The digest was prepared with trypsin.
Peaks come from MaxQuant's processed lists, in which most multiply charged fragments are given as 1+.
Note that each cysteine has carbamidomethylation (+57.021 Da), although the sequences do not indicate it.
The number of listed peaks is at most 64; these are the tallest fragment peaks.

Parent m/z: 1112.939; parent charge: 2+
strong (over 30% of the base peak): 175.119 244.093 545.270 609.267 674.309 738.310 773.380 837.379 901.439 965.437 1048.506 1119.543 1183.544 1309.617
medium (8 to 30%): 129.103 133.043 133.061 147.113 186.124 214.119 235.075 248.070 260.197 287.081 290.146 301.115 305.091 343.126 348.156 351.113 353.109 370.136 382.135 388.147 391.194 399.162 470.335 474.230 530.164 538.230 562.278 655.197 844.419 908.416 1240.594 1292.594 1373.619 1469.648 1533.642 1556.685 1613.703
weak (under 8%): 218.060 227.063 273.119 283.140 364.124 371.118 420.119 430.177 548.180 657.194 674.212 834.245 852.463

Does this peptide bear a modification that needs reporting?
Yes, list oxidation to kynurenine on W9 and oxidation on M17.

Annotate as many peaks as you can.
1048.51 is y10-CH4SO, 901.44 is y9-CH4SO, 175.12 is y1, 965.44 is y9, 1119.54 is y11-CH4SO, 738.31 is y6, 674.31 is y6-CH4SO, 244.09 is b2, 1183.54 is y11, 609.27 is y5, 545.27 is y5-CH4SO, 773.38 is y7-CH4SO, 1309.62 is y12-CH4SO, 837.38 is y7, 1613.70 is y15-CH4SO, 391.19 is y3, 301.12 is b3, 1469.65 is y13-CH4SO, 1373.62 is y12, 305.09 is internal GSC, 844.42 is y8-CH4SO, 287.08 is internal GSC-H2O, 133.04 is imm(C(cam)), 290.15 is y2, 538.23 is y4, 908.42 is y8, 1556.69 is y14-CH4SO, 474.23 is y4-CH4SO, 370.14 is b4-H2O, 388.15 is b4, 530.16 is b5-H2O, 1533.64 is y13, 273.12 is a3, 371.12 is b4-NH3, 548.18 is b5, 834.25 is b8-H2O

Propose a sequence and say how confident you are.
DQGSCGSCW[Trp->Kynurenin]AFGAVEAM[Oxidation]TDR (highly likely, 90%)

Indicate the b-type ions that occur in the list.
b2, b3, b4 and b5.

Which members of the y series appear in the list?
y1, y2, y3, y4, y5, y6, y7, y8, y9, y11, y12 and y13.

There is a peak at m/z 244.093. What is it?
The ion b2 accounts for m/z 244.093: the first 2 residues (DQ), charge 1+.